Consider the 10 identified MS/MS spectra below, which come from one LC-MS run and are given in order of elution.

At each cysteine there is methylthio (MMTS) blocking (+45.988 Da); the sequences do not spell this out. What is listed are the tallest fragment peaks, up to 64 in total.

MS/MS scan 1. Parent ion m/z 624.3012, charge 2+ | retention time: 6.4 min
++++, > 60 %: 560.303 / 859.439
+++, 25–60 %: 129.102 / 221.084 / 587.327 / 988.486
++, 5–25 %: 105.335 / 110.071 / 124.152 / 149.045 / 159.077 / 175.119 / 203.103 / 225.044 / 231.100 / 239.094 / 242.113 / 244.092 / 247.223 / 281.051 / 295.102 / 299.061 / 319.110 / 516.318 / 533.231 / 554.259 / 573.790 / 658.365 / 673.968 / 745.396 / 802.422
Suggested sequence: ASTEGGSAGIQNR
Assignment confidence: confident, 99%
Explained intensity: 45% | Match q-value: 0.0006
What each peak is: y1 at 175.12; y5 at 587.33; y6 at 658.37; y7 at 745.40; y8 at 802.42; y9 at 859.44; y10 at 988.49; b2 at 159.08; b3-18 at 242.11; internal TE-28 at 203.10; internal TE at 231.10; internal EGG at 244.09

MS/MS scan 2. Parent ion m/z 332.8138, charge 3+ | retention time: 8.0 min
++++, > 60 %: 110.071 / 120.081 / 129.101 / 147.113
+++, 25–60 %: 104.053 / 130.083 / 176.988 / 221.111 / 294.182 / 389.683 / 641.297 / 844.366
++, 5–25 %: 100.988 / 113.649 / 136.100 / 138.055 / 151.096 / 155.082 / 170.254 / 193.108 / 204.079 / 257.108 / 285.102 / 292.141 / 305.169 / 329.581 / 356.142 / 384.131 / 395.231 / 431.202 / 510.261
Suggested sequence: AM(ox)HMDTFK
Assignment confidence: confident, 99%
Explained intensity: 65% | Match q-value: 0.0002
What each peak is: y1 at 147.11; y2 at 294.18; y3 at 395.23; y4 at 510.26; y5 at 641.30; y6(2+) at 389.68; b3 at 356.14; y1-18 at 129.10; b2-64 at 155.08; b3-64 at 292.14; internal M(ox)H-28 at 257.11; internal M(ox)H at 285.10; immonium M at 104.05; immonium H at 110.07; immonium F at 120.08

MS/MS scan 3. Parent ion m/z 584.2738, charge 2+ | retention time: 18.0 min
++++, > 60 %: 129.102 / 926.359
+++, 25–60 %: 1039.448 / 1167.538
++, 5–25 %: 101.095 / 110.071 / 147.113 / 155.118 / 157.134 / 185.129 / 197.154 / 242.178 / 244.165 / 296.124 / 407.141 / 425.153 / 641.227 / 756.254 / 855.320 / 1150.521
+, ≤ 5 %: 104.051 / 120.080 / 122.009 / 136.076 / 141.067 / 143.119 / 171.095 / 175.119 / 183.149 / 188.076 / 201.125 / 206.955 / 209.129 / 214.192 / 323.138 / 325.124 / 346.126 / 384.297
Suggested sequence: KLAVDSEECK
Assignment confidence: confident, 99%
Explained intensity: 74% | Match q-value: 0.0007 | Protein match: Elongation factor 1-gamma-like (eef1g, A0AAD8CRP3)
What each peak is: y1 at 147.11; y3 at 425.15; y5 at 641.23; y6 at 756.25; y7 at 855.32; y8 at 926.36; y9 at 1039.45; y1-18 at 129.10; y3-18 at 407.14; a2 at 214.19; precursor at 1167.54; internal LA-28 at 157.13; internal LA at 185.13; internal SEE at 346.13

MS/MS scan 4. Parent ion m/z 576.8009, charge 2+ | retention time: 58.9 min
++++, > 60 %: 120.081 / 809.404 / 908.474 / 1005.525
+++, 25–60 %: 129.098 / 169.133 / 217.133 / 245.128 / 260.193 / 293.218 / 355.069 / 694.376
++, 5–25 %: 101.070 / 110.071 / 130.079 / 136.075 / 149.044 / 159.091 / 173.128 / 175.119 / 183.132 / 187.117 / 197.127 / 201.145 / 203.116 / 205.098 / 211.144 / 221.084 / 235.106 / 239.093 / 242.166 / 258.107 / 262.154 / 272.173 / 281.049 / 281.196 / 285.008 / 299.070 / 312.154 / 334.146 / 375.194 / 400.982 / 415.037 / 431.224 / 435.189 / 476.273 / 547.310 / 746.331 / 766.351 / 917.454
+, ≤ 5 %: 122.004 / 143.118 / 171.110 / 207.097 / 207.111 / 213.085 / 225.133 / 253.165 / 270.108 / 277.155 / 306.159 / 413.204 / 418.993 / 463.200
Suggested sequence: FPVDFATDLK
Assignment confidence: confident, 99%
Explained intensity: 49% | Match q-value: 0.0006 | Protein match: Aminopeptidase W07G4.4 (lap-2, A0AAD8CPG9)
What each peak is: y4 at 476.27; y5 at 547.31; y6 at 694.38; y7 at 809.40; y8 at 908.47; y9 at 1005.53; b2 at 245.13; a2 at 217.13; internal PV-28 at 169.13; internal PV at 197.13; internal PVD at 312.15; internal DFAT at 435.19; immonium F at 120.08

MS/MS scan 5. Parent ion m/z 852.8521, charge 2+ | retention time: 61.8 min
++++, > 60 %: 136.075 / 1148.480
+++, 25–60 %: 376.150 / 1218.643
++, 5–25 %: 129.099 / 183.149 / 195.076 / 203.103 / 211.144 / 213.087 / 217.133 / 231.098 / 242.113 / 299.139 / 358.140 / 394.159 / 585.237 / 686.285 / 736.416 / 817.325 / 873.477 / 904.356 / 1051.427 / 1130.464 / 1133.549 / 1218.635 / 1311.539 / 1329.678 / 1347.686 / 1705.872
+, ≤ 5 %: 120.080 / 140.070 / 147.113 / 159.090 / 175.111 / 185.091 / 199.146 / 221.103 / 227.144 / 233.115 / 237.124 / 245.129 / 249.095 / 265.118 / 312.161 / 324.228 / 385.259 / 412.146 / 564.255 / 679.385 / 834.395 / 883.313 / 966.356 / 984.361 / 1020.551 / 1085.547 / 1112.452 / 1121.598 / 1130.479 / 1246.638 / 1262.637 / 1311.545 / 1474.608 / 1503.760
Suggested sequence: ETYYPFSMTCSTTK
Assignment confidence: confident, 99%
Explained intensity: 63% | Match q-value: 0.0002 | Protein match: ZP-domain containing protein Ig-like domain-containing protein (AOXY_G4408, A0AAD8LT28)
What each peak is: y1 at 147.11; y5 at 585.24; y6 at 686.29; y7 at 817.33; y8 at 904.36; y9 at 1051.43; y10 at 1148.48; y11 at 1311.54; y12 at 1474.61; b2 at 231.10; b3 at 394.16; y10-18 at 1130.46; b2-18 at 213.09; b3-18 at 376.15; a2 at 203.10; internal PF-28 at 217.13; internal TY-28 at 237.12; internal PF at 245.13; internal TY at 265.12; immonium F at 120.08; immonium Y at 136.08

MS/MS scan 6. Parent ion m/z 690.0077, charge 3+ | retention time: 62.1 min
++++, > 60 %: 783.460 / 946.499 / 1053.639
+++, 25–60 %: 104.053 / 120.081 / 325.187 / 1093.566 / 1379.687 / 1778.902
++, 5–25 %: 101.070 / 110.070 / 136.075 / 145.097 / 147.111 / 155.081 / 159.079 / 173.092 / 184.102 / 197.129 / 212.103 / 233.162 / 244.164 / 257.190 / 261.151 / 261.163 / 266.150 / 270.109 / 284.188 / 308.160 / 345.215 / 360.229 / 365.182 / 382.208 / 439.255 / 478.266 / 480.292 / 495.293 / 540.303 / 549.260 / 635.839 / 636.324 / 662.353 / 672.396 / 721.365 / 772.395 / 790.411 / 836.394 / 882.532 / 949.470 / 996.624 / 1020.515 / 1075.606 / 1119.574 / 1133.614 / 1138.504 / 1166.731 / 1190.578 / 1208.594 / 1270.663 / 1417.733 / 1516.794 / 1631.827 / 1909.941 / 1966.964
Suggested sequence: TGMFDVFHDKDLSTDVLK
Assignment confidence: confident, 99%
Explained intensity: 23% | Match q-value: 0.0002
What each peak is: y1 at 147.11; y10 at 1133.61; y11 at 1270.66; y11(2+) at 635.84; y12 at 1417.73; y13 at 1516.79; y14 at 1631.83; y15 at 1778.90; y16 at 1909.94; y17 at 1966.96; b2 at 159.08; immonium M at 104.05; immonium H at 110.07; immonium F at 120.08
Probable co-eluting peptide: NPIGLVPVLETPK, charge 2, m/z 688.91; its peaks: b2 at 212.10; y2 at 244.16; b3 at 325.19; y3 at 345.22; b4 at 382.21; b5 at 495.29; y7 at 783.46; y8 at 882.53

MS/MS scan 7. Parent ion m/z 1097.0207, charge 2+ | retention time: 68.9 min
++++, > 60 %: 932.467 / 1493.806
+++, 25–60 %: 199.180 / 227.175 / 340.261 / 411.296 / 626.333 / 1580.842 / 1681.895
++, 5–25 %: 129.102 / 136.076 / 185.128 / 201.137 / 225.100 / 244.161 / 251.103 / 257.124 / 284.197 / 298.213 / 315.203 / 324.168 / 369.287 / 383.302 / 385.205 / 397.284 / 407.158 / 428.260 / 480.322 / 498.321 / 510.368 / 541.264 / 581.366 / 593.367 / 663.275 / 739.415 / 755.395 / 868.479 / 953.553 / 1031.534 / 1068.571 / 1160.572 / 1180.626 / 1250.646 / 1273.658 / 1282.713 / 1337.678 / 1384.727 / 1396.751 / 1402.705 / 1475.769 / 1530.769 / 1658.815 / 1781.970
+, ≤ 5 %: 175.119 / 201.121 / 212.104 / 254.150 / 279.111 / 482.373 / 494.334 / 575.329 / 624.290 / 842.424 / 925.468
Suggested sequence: DYQQQQELEVPEMFGPVR
Assignment confidence: confident, 99%
Explained intensity: 25% | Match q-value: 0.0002 | Protein match: Echinoderm microtubule-associated protein-like 2 (EML1, A0AAD8FNL9)
What each peak is: y1 at 175.12; y4 at 428.26; y5 at 575.33; y8 at 932.47; y9 at 1031.53; y10 at 1160.57; y11 at 1273.66; y12 at 1402.71; y13 at 1530.77; y14 at 1658.82; b3 at 407.16; b5 at 663.28; a2 at 251.10; internal GPV at 254.15; immonium Y at 136.08

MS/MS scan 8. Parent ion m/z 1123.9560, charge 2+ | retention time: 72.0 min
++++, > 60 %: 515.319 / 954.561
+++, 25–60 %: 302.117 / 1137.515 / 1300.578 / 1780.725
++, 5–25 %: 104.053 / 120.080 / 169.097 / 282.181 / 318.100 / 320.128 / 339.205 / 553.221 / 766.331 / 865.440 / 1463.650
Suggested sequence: STMFPACYYGNTVNVQCTR
Assignment confidence: fairly confident, 90%
Explained intensity: 56% | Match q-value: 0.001 | Protein match: Zona pellucida sperm-binding protein 4 (ZP4, A0AAD8G097)
What each peak is: y4 at 553.22; y6 at 766.33; y10 at 1137.52; y11 at 1300.58; y12 at 1463.65; y15 at 1780.73; b3 at 320.13; b3-18 at 302.12; internal PA at 169.10; immonium M at 104.05; immonium F at 120.08

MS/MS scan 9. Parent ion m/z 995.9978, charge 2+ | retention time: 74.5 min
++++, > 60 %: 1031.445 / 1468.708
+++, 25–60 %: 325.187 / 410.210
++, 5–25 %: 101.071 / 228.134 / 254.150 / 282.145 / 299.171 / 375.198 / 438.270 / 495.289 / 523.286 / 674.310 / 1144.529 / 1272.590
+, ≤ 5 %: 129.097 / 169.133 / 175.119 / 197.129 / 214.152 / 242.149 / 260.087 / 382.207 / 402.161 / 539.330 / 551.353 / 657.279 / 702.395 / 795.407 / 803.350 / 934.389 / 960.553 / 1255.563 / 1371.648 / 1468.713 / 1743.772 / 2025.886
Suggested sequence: (pyro)-QAVQIPVQIPMEPSDAER
Assignment confidence: confident, 99%
Explained intensity: 83% | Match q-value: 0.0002
What each peak is: y1 at 175.12; y3 at 375.20; y6 at 674.31; y7 at 803.35; y8 at 934.39; y9 at 1031.45; y10 at 1144.53; y11 at 1272.59; y12 at 1371.65; y13 at 1468.71; b3 at 282.15; b5 at 523.29; b9 at 960.55; y6-17 at 657.28; y11-17 at 1255.56; a3 at 254.15; a5 at 495.29; internal PV-28 at 169.13; internal PV at 197.13; internal VQ at 228.13; internal QI at 242.15; internal AVQ at 299.17; internal PVQ at 325.19; internal VQIP at 438.27; immonium Q at 101.07

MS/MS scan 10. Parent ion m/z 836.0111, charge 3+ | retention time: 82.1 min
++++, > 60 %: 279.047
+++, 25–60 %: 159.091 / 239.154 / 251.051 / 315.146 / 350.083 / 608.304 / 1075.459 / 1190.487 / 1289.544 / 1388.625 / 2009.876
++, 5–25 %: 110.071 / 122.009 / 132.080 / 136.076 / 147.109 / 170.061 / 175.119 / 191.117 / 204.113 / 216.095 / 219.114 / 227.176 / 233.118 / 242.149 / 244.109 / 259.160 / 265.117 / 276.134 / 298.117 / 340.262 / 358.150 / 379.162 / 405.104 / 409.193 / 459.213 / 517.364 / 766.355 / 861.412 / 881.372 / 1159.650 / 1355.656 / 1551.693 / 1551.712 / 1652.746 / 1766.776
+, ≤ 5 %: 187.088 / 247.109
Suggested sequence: CEAFGWNTYVVDGHDVEELCK
Assignment confidence: confident, 99%
Explained intensity: 67% | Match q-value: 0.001
What each peak is: y3 at 409.19; y6 at 766.36; y7 at 881.37; y9 at 1075.46; y10 at 1190.49; y11 at 1289.54; y12 at 1388.63; y13 at 1551.69; y14 at 1652.75; y15 at 1766.78; y17 at 2009.88; b2 at 279.05; b3 at 350.08; a1 at 122.01; a2 at 251.05; internal AF-28 at 191.12; internal AF at 219.11; internal GW at 244.11; internal TY-18 at 247.11; internal TY at 265.12; internal AFG at 276.13; internal GWN at 358.15; internal NTY at 379.16; immonium H at 110.07; immonium Y at 136.08; immonium W at 159.09

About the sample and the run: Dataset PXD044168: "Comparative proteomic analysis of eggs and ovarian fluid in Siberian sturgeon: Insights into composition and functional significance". Source organism: Acipenser baerii. Digestion protease: trypsin. The instrument used was Orbitrap Exploris 480.